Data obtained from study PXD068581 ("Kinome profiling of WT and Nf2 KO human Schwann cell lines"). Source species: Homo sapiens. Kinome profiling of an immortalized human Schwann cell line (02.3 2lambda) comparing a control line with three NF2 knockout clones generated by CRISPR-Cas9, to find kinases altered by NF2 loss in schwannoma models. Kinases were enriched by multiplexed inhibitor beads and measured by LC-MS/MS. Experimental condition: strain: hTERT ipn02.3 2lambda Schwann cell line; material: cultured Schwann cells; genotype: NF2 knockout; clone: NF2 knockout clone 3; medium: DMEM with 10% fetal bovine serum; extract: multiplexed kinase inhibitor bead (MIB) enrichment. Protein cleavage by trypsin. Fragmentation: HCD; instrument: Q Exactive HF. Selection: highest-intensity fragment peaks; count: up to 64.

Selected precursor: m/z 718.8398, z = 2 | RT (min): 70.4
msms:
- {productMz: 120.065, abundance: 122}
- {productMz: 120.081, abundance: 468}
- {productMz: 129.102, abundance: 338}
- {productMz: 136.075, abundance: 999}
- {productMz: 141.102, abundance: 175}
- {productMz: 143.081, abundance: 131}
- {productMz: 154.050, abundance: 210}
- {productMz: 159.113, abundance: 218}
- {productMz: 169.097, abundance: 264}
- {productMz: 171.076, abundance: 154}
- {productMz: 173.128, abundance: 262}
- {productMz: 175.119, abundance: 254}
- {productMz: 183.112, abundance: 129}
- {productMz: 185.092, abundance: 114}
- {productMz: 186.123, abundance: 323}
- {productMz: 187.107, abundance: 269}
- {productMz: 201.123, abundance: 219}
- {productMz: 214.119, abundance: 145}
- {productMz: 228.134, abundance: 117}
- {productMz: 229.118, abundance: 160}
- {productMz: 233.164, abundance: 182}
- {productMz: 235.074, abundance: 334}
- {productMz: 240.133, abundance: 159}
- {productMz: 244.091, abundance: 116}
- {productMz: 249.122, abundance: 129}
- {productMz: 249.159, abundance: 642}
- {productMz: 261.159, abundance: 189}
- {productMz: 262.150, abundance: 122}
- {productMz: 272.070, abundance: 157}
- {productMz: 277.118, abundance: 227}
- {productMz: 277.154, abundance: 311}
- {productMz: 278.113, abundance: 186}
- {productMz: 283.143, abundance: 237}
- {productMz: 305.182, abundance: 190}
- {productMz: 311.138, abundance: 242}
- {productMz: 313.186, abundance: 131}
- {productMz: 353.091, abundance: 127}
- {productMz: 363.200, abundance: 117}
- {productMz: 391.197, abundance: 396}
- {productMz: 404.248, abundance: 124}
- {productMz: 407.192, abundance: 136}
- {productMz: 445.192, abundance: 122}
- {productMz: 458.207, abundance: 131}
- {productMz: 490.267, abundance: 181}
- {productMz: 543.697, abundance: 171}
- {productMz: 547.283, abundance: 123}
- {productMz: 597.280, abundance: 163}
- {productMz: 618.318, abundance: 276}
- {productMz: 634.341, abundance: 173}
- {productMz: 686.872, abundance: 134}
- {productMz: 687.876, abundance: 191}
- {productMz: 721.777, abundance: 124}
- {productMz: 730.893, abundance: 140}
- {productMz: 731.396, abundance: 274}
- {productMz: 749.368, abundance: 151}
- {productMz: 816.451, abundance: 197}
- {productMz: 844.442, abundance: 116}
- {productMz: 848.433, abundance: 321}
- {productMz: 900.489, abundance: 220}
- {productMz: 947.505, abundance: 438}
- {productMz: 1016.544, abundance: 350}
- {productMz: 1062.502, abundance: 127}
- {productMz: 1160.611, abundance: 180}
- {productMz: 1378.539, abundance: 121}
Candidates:
- SM(ox)ADPELLLSC(cam)GK 35%
- something else 65%
Observed mass: 1435.665 Da
Assignments: 129.102 (y(1)-H2O), 171.076 (b(2)-CH4SO), 186.123 (y(2)-H2O), 187.107 (y(2)-NH3), 235.074 (b(2)), 278.113 (a(3)), 1016.544 (y(9))